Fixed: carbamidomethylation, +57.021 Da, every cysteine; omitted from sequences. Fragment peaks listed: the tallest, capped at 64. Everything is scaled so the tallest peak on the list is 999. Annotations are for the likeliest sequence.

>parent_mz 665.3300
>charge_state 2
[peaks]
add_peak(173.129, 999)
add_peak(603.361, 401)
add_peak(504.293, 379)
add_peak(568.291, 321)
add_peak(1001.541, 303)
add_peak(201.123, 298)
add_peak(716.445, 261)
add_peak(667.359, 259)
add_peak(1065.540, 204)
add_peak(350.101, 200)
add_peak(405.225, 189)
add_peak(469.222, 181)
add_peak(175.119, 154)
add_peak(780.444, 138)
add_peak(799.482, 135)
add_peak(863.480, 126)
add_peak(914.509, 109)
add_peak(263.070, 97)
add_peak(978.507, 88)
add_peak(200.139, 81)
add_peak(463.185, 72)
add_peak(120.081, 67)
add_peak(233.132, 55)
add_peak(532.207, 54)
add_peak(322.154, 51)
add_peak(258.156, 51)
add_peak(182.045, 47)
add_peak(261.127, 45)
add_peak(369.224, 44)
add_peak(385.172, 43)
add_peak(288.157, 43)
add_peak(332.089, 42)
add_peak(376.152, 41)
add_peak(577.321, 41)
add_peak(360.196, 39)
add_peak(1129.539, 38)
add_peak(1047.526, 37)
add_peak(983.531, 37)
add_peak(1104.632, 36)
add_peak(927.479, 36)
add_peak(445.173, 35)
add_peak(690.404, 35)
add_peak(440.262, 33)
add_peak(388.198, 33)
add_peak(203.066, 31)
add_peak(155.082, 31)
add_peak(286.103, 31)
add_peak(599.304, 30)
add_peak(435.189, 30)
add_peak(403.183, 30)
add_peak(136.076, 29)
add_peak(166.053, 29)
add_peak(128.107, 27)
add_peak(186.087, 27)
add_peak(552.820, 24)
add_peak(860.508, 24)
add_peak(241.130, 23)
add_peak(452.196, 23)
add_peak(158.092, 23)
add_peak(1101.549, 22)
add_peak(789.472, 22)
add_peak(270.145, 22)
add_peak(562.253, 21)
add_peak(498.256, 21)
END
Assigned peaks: {"y1": 175.12, "y2": 322.15, "y3": 469.22, "y4": 568.29, "y5": 667.36, "y6": 780.44, "y7": 927.48, "y9": 1129.54, "b2": 201.12, "b3": 288.16, "b4": 403.18, "y1-NH3": 158.09, "y2-CH4SO": 258.16, "y3-CH4SO": 405.23, "y3-NH3": 452.20, "y4-CH4SO": 504.29, "y5-CH4SO": 603.36, "y6-CH4SO": 716.45, "y7-CH4SO": 863.48, "y8-CH4SO": 978.51, "y9-CH4SO": 1065.54, "b3-H2O": 270.15, "b4-H2O": 385.17, "b5-H2O": 532.21, "b6-CH4SO": 599.30, "a2": 173.13, "int. SD": 203.07, "int. M[Oxidation]L-CO": 233.13, "int. M[Oxidation]L": 261.13, "int. DM[Oxidation]": 263.07, "int. SDM[Oxidation]-H2O": 332.09, "int. SDM[Oxidation]": 350.10, "int. M[Oxidation]LV": 360.20, "int. DM[Oxidation]L": 376.15, "int. LSDM[Oxidation]": 463.19, "F immonium": 120.08}
Proposed sequence: SLSDM[Oxidation]LVVFM[Oxidation]R (99%)
PTMs: oxidation on M5 and oxidation on M10
Chemical formula: C57H96N14O18S2
Calculated monoisotopic mass: 1328.6468 Da
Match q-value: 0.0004
Precursor neutral mass: 1328.645 Da
Residues the ladder does not order: S1-L2

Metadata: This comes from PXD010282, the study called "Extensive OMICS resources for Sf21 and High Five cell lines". The study's record names Spodoptera frugiperda and Trichoplusia ni. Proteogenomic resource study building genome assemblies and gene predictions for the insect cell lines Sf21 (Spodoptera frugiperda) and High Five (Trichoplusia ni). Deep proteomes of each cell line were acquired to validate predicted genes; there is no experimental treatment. Recorded for this sample: strain: Sf21; material: cells; extract: tryptic peptides, high pH reversed-phase prefractionated; method: MaxQuant Andromeda peak list, HCD FTMS. Enzymatic digestion was performed using trypsin. Fragment peaks have been charge-reduced to 1+ wherever their charge could be determined.